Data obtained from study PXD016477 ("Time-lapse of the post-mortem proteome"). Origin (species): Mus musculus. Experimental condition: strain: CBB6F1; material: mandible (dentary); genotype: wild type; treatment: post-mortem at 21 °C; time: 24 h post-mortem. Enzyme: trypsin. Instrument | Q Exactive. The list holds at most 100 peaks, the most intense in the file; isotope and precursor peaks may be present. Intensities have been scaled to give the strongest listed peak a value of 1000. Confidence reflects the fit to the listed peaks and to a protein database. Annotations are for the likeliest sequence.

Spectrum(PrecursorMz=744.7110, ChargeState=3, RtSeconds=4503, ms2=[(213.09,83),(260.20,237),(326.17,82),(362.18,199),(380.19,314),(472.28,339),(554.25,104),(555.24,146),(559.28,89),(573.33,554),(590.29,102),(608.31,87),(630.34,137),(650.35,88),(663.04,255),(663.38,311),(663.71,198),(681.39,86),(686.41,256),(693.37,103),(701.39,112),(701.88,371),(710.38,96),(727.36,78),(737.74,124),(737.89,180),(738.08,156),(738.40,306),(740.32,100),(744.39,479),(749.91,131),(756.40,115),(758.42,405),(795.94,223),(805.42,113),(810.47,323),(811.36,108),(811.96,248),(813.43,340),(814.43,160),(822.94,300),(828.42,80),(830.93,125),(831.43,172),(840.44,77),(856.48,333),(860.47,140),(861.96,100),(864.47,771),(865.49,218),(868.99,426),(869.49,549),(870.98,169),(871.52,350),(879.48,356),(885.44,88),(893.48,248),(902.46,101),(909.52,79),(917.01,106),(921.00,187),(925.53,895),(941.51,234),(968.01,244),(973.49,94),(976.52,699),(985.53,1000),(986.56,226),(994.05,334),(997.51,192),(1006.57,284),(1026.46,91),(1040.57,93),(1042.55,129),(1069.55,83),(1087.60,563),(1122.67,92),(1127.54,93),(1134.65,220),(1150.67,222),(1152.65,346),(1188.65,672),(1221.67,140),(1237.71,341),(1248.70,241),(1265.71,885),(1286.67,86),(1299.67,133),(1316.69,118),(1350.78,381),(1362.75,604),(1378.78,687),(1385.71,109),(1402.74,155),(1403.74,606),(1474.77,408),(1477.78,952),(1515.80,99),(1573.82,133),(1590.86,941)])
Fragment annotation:
y5 573.33
y6 686.41
y8 871.52
y9 986.56
y10 1087.60
y11 1188.65
y12 1316.69
y13 1403.74
y14 1474.77
y14^2 737.89
y15^2 830.93
y12-17 1299.67
y12-17^2 650.35
y13-18 1385.71
y13-18^2 693.37
b5-18 554.25
b5-17 555.24
b9-18 1026.46
y15^2 iso1 831.43
Interpretation: QSINEWASQTTDGKLPEVTK
P(correct): 0.99
Alternatives: nothing close
Molecular formula: C96H154N26O35
Bonds covered: 10 of 19
From protein: Serpin H1 (Serpinh1, P19324)
Protein positions: 170-189
Termini: one end was not made by the enzyme
Order taken from the database: Q1-E5, G13-K14, P16-K20